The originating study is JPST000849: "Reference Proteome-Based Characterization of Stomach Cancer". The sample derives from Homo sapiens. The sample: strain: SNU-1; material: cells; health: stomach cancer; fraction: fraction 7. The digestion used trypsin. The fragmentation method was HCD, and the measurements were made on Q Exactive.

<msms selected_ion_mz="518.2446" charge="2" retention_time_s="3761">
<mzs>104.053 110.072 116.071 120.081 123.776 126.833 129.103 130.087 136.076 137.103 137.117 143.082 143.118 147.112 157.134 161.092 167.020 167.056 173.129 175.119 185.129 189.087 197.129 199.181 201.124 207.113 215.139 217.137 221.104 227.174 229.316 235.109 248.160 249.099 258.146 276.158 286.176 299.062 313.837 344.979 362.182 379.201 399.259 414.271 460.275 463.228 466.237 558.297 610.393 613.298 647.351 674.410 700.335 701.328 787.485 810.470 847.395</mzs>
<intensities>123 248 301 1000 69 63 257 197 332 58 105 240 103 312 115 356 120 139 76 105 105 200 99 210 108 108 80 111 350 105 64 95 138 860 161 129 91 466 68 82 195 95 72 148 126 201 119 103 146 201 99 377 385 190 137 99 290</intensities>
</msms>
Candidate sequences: {"STFSFSMTK": "high"}
Share of listed intensity explained: 34%
Cleavages seen: 7 of 8
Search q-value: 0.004
Species: Homo sapiens
Ion assignments: 120.081 [immonium F]; 700.335 [y6]; 161.092 [a2]; 147.112 [y1]; 847.395 [y7]; 129.103 [y1-H2O]; 613.298 [y5]; 189.087 [b2]; 130.087 [y1-NH3]; 248.160 [y2]; 104.053 [immonium M]; 466.237 [y4]; 379.201 [y3]